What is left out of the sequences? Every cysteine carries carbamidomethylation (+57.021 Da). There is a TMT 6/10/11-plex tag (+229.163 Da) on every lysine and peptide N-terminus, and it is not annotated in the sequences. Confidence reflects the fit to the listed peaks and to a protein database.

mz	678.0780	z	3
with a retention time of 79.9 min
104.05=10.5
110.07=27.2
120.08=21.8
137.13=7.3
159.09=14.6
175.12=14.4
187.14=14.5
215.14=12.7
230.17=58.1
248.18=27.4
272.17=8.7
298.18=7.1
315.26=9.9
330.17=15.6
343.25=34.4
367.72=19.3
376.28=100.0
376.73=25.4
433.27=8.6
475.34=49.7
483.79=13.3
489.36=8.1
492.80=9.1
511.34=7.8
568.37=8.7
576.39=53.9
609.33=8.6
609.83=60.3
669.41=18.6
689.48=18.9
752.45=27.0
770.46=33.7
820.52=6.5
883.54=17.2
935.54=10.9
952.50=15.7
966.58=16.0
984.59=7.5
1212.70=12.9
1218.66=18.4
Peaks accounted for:
- y1 +K, 376.28
- y2 +V, 475.34
- y3 +T, 576.39
- y4 +L, 689.48
- y5 +M, 820.52
- y6 +D, 935.54
- b1 +I, 343.25
- b3 +PA, 511.34
- b4 +G, 568.37
- b5 +T, 669.41
- b6 +T, 770.46
- b7 +L, 883.54
- b8 +T, 984.59
- b10 +LD, 1212.70
- b6-H2O, 752.45
- b8-H2O, 966.58
- a1, 315.26
- internal TL-CO, 187.14
- internal TL, 215.14
- internal TLD, 330.17
- immonium M, 104.05
- whole tag, 230.17
ID: IPAGTTLTLDMLTVK [99%]
Chemical formula: C86[13C]8H164N18[15N]2O26S; Precursor error: +3.3 ppm; Explained intensity: 63%; Bond coverage: 13 of 14; Protein: N-acetylneuraminate-9-phosphate synthase (Nans, Q99J77); Measured neutral mass: 2031.212 Da; Stretches of unproven order: P2-A3

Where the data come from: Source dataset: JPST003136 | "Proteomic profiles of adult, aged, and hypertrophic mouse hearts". Species: Mus musculus. Recorded for this sample: strain: C57BL/6J; material: heart left ventricle. Enzyme: trypsin. Instrument used: Q Exactive. Fragmentation used: HCD.